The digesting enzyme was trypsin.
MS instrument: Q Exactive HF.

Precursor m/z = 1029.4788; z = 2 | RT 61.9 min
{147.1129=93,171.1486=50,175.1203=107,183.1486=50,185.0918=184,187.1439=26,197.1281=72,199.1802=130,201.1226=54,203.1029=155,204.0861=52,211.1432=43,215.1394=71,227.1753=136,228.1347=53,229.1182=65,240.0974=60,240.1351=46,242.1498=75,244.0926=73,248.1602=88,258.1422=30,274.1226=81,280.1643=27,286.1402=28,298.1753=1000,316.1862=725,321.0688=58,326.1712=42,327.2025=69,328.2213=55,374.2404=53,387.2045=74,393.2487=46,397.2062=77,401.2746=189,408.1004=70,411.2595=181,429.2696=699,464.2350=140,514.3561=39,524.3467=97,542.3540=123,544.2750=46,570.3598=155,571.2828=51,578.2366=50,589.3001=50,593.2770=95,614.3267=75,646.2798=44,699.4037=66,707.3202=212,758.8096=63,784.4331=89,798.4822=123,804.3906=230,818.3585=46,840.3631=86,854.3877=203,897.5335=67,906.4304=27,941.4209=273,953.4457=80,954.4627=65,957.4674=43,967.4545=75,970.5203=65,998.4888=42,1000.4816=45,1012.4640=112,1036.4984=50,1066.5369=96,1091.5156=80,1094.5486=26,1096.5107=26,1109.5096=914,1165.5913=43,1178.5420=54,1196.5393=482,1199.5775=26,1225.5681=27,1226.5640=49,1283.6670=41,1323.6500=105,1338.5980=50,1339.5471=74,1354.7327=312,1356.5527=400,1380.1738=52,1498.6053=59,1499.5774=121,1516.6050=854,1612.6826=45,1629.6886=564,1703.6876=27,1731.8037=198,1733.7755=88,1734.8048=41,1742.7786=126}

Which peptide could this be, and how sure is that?
1) TTIIIC(+57.02)C(+57.02)SPASFNESETK | near certain

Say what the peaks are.
- 147.11: y(1)
- 185.09: b(2)-H2O
- 187.14: int(TI-CO)
- 197.13: int(TI-H2O)
- 199.18: int(II-CO)
- 203.10: b(2)
- 215.14: int(TI)
- 227.18: int(II)
- 244.09: int(NE)
- 248.16: y(2)
- 274.12: int(IC(+57.02))
- 298.18: b(3)-H2O
- 316.19: b(3)
- 321.07: int(C(+57.02)C(+57.02))
- 328.22: int(TII)
- 387.20: int(IIC(+57.02))
- 401.27: a(4)
- 408.10: int(C(+57.02)C(+57.02)S)
- 411.26: b(4)-H2O
- 429.27: b(4)
- 464.24: y(4)
- 514.36: a(5)
- 524.35: b(5)-H2O
- 542.35: b(5)
- 593.28: y(5)
- 646.28: int(PASFNE)
- 707.32: y(6)
- 758.81: y(13)++
- 854.39: y(7)
- 941.42: y(8)
- 1012.46: y(9)
- 1109.51: y(10)
- 1178.54: y(11)-H2O
- 1196.54: y(11)
- 1339.55: y(12)-NH3
- 1498.61: y(13)-H2O
- 1499.58: y(13)-NH3
- 1516.61: y(13)
- 1629.69: y(14)
- 1742.78: y(15)

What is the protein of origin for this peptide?
Kinesin-like protein (A0A7M7TDY1), residues 308 to 325 (shared; other genes: 8).

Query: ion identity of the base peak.
That's b(3)-H2O at m/z 298.1753, in other words the first 3 residues (TTI), charge 1+ after loss of water.

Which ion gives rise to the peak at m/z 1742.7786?
The identity of the m/z 1742.7786 peak is y(15): the last 15 residues (IICCSPASFNESETK), charge 1+.